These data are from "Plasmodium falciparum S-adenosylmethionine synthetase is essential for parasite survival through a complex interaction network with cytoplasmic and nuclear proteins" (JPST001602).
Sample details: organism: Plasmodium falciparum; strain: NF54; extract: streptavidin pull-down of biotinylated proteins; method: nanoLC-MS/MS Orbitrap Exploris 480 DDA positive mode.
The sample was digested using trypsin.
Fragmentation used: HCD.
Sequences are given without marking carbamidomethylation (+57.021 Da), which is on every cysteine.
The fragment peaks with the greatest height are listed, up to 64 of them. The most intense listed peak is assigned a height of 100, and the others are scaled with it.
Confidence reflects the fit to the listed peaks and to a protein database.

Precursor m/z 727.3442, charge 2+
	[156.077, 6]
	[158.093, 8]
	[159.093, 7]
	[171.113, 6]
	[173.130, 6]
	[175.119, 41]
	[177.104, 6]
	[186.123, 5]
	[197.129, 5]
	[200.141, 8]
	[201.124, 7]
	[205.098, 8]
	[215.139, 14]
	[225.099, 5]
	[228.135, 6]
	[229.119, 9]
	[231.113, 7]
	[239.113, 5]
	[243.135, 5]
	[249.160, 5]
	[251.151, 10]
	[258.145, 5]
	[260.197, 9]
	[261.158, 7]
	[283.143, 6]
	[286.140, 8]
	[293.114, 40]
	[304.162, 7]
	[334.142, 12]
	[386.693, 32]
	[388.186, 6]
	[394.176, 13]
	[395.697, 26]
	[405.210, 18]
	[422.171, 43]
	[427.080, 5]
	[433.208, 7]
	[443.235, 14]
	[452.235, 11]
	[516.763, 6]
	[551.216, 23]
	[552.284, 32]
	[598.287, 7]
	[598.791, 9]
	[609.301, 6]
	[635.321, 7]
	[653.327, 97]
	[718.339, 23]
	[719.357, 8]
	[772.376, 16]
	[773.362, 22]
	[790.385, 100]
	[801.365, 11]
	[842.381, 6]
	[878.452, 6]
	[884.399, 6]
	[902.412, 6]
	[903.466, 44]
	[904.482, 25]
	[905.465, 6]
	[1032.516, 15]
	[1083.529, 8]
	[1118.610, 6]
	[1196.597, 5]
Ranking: {"[Gln->pyro-Glu]-QFYELHTFTER": 0.99}
Mods: cyclisation to pyroglutamate on the N-terminus | Chemical formula: C68H92N16O20 | Monoisotopic mass: 1452.6674 Da | Backbone bonds with an ion: 9 of 10 | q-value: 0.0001 | Measured neutral mass: 1452.674 Da | Order not shown by the fragments: Q1-F2
Labelled peaks:
	[156.077, 6] = ?
	[158.093, 8] = y1-NH3
	[159.093, 7] = ?
	[171.113, 6] = ?
	[173.130, 6] = ?
	[175.119, 41] = y1
	[177.104, 6] = ?
	[186.123, 5] = ?
	[197.129, 5] = ?
	[200.141, 8] = ?
	[201.124, 7] = ?
	[205.098, 8] = ?
	[215.139, 14] = EL-CO internal
	[225.099, 5] = ?
	[228.135, 6] = ?
	[229.119, 9] = ?
	[231.113, 7] = a2
	[239.113, 5] = HT internal
	[243.135, 5] = EL internal
	[249.160, 5] = ?
	[251.151, 10] = LH internal
	[258.145, 5] = ?
	[260.197, 9] = ?
	[261.158, 7] = ?
	[283.143, 6] = ?
	[286.140, 8] = ?
	[293.114, 40] = YE internal
	[304.162, 7] = y2
	[334.142, 12] = ?
	[386.693, 32] = y6-H2O²⁺
	[388.186, 6] = y3-NH3
	[394.176, 13] = a3
	[395.697, 26] = y6²⁺
	[405.210, 18] = y3
	[422.171, 43] = b3
	[427.080, 5] = ?
	[433.208, 7] = ?
	[443.235, 14] = y7-H2O²⁺
	[452.235, 11] = y7²⁺
	[516.763, 6] = y8²⁺
	[551.216, 23] = b4
	[552.284, 32] = y4
	[598.287, 7] = y9²⁺
	[598.791, 9] = y9²⁺ isotope
	[609.301, 6] = ?
	[635.321, 7] = y5-H2O
	[653.327, 97] = y5
	[718.339, 23] = precursor-H2O²⁺
	[719.357, 8] = ?
	[772.376, 16] = y6-H2O
	[773.362, 22] = y6-NH3
	[790.385, 100] = y6
	[801.365, 11] = b6
	[842.381, 6] = ?
	[878.452, 6] = ?
	[884.399, 6] = b7-H2O
	[902.412, 6] = b7
	[903.466, 44] = y7
	[904.482, 25] = ?
	[905.465, 6] = ?
	[1032.516, 15] = y8
	[1083.529, 8] = ?
	[1118.610, 6] = ?
	[1196.597, 5] = ?